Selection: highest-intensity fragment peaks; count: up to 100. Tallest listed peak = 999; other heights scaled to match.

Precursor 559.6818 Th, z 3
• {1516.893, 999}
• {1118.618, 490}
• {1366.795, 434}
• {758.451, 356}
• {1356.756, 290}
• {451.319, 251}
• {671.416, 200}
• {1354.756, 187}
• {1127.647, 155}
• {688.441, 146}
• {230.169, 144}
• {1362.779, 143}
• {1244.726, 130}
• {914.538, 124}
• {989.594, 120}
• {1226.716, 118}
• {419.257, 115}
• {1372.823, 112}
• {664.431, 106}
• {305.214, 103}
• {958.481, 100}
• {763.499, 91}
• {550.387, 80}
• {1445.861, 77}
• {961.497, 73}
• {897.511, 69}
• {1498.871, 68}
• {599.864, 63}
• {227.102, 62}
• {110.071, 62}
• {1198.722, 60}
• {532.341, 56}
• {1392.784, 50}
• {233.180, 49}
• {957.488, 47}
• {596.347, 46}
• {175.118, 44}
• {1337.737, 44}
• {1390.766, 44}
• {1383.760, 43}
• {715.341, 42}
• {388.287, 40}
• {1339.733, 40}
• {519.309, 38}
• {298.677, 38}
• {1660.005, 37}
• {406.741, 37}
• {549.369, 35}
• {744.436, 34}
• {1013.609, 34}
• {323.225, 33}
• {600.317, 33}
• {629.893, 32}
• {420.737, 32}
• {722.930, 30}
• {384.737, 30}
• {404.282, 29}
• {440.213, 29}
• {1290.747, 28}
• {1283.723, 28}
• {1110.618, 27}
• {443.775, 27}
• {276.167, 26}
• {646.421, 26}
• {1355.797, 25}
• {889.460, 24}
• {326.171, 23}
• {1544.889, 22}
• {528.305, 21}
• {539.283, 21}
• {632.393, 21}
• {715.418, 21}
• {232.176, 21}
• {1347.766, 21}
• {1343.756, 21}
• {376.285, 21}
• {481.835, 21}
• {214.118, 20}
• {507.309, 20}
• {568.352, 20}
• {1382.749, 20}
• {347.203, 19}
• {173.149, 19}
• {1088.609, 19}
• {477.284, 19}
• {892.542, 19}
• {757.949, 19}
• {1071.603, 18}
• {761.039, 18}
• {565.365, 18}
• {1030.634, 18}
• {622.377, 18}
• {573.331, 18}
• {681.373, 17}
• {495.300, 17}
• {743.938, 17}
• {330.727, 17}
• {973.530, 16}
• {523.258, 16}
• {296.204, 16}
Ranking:
1) (tmtpro)-NLRPEVNVK(tmtpro), probability 0.99
Mods: a TMTpro tag on the N-terminus and a TMTpro tag on K9
Calculated monoisotopic mass: 1676.0230 Da
Mass error: +0.3 ppm
Share of listed intensity explained: 28%
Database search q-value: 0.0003
From protein: MKIAA4087 protein (Lama2, Q5DTP0)
Protein positions: 645-653
Observed mass: 1676.024 Da
Interpreted peaks:
305.21  cleaved tag
326.17  int. PEV
384.74  b4-NH3(2+)
419.26  b1
440.21  int. PEVN
451.32  y1
495.30  y6(2+)
507.31  b6(2+)
532.34  b2
539.28  int. PEVNV
550.39  y2
629.89  y8(2+)
646.42  y3-H2O
664.43  y3
671.42  b3-NH3
688.44  b3
763.50  y4
892.54  y5
897.51  b5-NH3
914.54  b5
989.59  y6
1013.61  b6
1110.62  b7-NH3
1127.65  b7
1198.72  a8
1226.72  b8

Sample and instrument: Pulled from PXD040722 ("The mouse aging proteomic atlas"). The sample is from Mus musculus. Sample details: strain: C57BL/6J; genotype: wild type; mixed in run: ages 6, 15, 24 and 30 months. The enzyme used for digestion was trypsin. Data were collected on Orbitrap Fusion Lumos.